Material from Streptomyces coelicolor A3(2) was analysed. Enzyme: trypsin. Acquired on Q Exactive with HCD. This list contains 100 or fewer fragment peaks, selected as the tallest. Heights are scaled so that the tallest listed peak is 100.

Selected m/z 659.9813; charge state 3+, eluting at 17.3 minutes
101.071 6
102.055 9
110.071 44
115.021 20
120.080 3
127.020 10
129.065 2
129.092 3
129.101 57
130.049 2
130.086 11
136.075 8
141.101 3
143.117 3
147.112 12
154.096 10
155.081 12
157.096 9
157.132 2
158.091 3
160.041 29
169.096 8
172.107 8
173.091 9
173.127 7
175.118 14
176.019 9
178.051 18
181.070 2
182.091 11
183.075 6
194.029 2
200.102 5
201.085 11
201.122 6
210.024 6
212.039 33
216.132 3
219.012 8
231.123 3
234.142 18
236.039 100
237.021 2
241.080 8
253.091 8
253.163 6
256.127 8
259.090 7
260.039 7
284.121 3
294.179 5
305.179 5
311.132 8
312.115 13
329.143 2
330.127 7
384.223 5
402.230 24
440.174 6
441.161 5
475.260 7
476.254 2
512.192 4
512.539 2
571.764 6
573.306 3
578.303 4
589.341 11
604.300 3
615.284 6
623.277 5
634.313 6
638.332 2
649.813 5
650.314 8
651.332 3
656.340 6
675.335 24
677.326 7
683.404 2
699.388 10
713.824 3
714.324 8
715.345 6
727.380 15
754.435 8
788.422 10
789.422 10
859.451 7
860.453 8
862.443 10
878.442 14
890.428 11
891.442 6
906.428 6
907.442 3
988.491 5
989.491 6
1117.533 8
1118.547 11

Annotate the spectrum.
147.112 is y1 +K; 234.142 is y2 +S; 305.179 is y3 +A; 402.230 is y4 +P; 650.314 is y6 +TM(ox); 656.340 is b6; 727.380 is b7 +A; 890.428 is b8 +Y; 571.764 is b10++ +HD; 615.284 is b11++ +S; 715.345 is b13++ +VT; 129.101 is y1-H2O; 130.086 is y1-NH3; 216.132 is y2-H2O; 384.223 is y4-H2O; 253.163 is b2-NH3; 638.332 is b6-H2O; 699.388 is a7; 862.443 is a8; 110.071 is immonium H; 136.075 is immonium Y

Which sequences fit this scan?
- LRNANSAYHDSVTM(ox)PASK (prob. 99%)

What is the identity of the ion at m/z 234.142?
Assignment for m/z 234.142: y2, i.e. the last 2 residues (SK), charge 1+.

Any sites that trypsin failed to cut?
Missed cleavage count: 1; located after R2.